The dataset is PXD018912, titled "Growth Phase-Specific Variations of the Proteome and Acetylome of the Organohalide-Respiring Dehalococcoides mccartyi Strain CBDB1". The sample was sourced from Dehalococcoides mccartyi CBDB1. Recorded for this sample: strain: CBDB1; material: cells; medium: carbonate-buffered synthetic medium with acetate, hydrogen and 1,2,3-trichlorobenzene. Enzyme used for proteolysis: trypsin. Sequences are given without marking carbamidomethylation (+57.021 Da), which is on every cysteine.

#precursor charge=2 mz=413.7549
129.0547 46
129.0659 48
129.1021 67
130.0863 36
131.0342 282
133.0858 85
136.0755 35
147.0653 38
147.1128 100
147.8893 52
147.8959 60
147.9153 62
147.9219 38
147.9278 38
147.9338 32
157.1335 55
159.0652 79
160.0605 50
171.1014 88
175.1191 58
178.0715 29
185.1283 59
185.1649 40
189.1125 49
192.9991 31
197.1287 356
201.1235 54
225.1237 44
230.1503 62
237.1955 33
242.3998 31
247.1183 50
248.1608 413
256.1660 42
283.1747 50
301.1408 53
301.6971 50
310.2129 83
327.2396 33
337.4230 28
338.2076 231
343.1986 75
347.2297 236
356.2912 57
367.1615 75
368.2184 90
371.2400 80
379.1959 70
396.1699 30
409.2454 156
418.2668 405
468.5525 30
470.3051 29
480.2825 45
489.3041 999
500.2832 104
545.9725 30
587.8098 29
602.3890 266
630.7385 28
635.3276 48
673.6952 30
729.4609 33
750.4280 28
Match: (-17.03)-QIIAAVTK (confidence 0.99)
PTMs: cyclisation to pyroglutamate on the N-terminus; Calculated monoisotopic mass: 825.4960 Da; Precursor error: -0.9 ppm; Intensity explained: 62%; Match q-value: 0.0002; From protein: Conserved domain protein (cbdbA1024, A0A916KMN4); Taxon: Dehalococcoides mccartyi; Measured neutral mass: 825.495 Da
Ions assigned:
147.1128 → y(1)
248.1608 → y(2)
347.2297 → y(3)
418.2668 → y(4)
489.3041 → y(5)
602.3890 → y(6)
301.6971 → y(6)^2
225.1237 → b(2)
338.2076 → b(3)
409.2454 → b(4)
480.2825 → b(5)
129.1021 → y(1)-18
130.0863 → y(1)-17
230.1503 → y(2)-18
201.1235 → y(4)-17^2
197.1287 → a(2)
310.2129 → a(3)
157.1335 → int(IA-28)
185.1283 → int(IA)
256.1660 → int(IAA)
343.1986 → int(AAVT)